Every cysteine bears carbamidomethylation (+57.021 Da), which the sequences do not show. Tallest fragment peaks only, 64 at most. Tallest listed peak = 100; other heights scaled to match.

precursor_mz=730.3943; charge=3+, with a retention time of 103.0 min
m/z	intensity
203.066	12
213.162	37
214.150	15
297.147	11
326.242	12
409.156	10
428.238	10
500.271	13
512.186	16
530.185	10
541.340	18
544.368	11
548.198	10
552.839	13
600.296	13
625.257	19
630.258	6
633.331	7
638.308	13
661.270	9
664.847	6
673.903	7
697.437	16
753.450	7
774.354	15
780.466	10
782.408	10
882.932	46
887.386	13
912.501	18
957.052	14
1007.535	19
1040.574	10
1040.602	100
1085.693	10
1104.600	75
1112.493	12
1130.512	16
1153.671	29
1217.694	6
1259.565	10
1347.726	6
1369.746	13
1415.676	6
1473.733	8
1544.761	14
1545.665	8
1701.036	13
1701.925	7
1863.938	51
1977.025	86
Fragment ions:
y5+: 541.340
y6+: 697.437
y8+: 1007.535
y9+: 1104.600
y10+: 1217.694
y15++: 882.932
y16+: 1863.938
y17+: 1977.025
b2+: 213.162
b3+: 326.242
y9-CH4SO+: 1040.602
y11-H2O++: 664.847
y13-H2O+: 1544.761
int. SD: 203.066
First choice: VLIVSDESELPYM[Oxidation]RPPLSK
Assignment confidence: good, 90%
Mods: oxidation on M13; Precursor error: +7.4 ppm; Matched intensity: 54%; Bonds covered: 8 of 18; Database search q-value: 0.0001; Protein match: Apoptosis-inducing factor 1, mitochondrial (aifm1.L, A0A1L8F6P6); Position in protein: 182-200; Organism: Xenopus laevis; Residues the ladder does not order: V1-L2, S5-E9, Y12-M13, P15-K19

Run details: The sample was taken from Xenopus laevis. Experimental condition: material: chromatin immunoprecipitate from sperm nuclei replicated in egg extract; extract: formaldehyde cross-linked chromatin immunoprecipitation, in-gel tryptic digest. Peptides were generated by digestion with trypsin. Acquisition instrument: TripleTOF 4600.